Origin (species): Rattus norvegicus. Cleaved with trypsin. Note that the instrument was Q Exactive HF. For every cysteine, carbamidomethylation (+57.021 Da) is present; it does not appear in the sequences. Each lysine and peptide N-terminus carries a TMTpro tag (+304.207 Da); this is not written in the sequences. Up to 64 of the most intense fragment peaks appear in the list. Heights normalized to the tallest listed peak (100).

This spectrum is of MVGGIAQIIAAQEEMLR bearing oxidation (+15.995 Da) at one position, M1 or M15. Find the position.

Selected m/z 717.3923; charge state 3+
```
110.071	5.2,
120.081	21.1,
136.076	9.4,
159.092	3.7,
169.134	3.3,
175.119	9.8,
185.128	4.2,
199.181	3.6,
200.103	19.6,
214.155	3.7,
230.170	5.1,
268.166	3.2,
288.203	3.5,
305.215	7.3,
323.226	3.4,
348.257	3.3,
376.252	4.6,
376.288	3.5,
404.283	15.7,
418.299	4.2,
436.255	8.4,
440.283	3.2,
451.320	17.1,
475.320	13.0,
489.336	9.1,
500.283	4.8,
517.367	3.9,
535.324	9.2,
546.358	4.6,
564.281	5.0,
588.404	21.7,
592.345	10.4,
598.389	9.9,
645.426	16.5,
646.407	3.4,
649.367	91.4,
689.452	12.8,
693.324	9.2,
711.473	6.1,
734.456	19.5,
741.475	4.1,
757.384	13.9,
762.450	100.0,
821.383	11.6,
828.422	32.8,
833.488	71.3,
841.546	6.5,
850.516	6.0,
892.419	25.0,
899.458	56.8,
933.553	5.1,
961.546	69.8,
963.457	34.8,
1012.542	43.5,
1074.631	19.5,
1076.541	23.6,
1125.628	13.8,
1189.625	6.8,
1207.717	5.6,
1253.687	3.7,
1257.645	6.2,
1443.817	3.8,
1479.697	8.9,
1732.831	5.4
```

Modified at M15: MVGGIAQIIAAQEEM(ox)LR. b4 at 649.367, b5 at 762.450 and b6 at 833.488 will fit M15 but will not fit M1.

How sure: confident
Explained peaks: y1 175.12, y2 288.20, y4 564.28, y5 693.32, y6 821.38, y7 892.42, y8 963.46, y9 1076.54, y10 1189.63, b1 436.26, b2 535.32, b3 592.35, b4 649.37, b5 762.45, b6 833.49, b7 961.55, b8 1074.63, y4-CH4SO 500.28, y6-CH4SO 757.38, y7-CH4SO 828.42, y8-CH4SO 899.46, y9-CH4SO 1012.54, y10-CH4SO 1125.63, y11-CH4SO 1253.69, a5 734.46, a7 933.55, int. IA 185.13, int. AQ 200.10, tag ion 305.22